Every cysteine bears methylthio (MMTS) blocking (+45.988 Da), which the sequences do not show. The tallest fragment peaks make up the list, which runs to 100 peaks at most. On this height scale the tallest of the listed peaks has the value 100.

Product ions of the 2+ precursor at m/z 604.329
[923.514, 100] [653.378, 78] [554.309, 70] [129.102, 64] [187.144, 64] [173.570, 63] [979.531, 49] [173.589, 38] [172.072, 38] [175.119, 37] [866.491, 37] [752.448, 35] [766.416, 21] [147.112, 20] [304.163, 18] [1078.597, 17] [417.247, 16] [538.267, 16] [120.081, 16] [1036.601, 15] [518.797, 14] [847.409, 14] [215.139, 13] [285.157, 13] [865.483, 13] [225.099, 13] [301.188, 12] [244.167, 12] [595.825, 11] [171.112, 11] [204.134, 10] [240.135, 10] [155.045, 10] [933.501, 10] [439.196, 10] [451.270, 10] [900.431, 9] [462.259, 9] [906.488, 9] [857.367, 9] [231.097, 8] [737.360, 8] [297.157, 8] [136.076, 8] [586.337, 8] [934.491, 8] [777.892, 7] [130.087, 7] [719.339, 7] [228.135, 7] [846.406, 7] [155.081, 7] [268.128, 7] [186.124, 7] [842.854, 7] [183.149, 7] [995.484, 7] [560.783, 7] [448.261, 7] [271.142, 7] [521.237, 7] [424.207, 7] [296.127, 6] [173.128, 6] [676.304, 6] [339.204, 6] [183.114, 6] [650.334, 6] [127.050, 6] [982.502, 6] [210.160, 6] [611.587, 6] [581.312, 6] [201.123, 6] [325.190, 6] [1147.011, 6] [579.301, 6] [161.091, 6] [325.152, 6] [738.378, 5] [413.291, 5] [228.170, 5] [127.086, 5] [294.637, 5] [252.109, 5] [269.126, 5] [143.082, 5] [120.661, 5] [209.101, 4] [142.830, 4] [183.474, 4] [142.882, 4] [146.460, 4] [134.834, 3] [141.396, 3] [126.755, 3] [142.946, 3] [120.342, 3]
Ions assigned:
* 175.119 = y1 +R
* 304.163 = y2 +E
* 417.247 = y3 +I
* 554.309 = y4 +H
* 653.378 = y5 +V
* 752.448 = y6 +V
* 866.491 = y7 +N
* 923.514 = y8 +G
* 462.259 = y8++
* 1036.601 = y9 +L
* 518.797 = y9++
* 172.072 = b2 +GN
* 285.157 = b3 +L
* 906.488 = y8-NH3
* 155.045 = b2-NH3
* 268.128 = b3-NH3
* 325.152 = b4-NH3
* 439.196 = b5-NH3
* 538.267 = b6-NH3
* 595.825 = p-NH3++
* 271.142 = internal GNV
Putative IDs:
1. GNLGNVVHIER: 0.99
Monoisotopic mass: 1206.6469 Da; Explained intensity: 40%; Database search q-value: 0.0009; Source protein: Ribosomal protein eL22-like 1 (Rpl22l1, Q9D7S7); Position in protein: 49-59; Taxon: Mus musculus; Neutral mass: 1206.643 Da; Cleavage: one end was not made by the enzyme

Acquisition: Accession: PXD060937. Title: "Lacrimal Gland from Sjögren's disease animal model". This one is from Mus musculus. Recorded for this sample: material: lacrimal gland; strain: BALB/c; health: healthy control; time: 38 weeks of age; extract: urea lysate, S-Trap tryptic digest. Digestion was done with trypsin. Spectra from Orbitrap Fusion ETD, fragmentation method HCD.